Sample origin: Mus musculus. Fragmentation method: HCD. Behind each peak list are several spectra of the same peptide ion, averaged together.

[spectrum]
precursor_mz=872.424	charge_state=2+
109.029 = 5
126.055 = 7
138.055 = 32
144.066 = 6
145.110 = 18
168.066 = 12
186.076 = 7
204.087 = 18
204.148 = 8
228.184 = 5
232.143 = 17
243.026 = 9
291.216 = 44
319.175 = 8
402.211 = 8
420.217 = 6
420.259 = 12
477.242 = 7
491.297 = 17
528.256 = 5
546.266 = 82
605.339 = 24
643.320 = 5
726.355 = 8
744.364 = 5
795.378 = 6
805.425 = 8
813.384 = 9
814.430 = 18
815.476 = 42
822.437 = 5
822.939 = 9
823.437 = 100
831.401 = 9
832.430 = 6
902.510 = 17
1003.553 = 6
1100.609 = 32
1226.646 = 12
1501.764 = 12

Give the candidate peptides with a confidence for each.
(itraq4)-SSTGS(ph)PTSPINAEK(itraq4)
Estimated probability: 0.99

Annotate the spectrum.
y1 291.216, y2 420.259, y3 491.297, y4 605.339, y6 815.476, y7 902.510, y8 1003.553, y9 1100.609, b1 232.143, b2 319.175, b4 477.242, b3-H2O 402.211, b5-H3PO4 546.266, b6-H3PO4 643.320, b7-H3PO4 744.364, b8-H3PO4 831.401, a1 204.148, prec-H3PO4²⁺ 823.437, intact tag 145.110

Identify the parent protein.
Myosin light chain kinase, smooth muscle (Mylk, Q6PDN3), residues 1794 to 1807.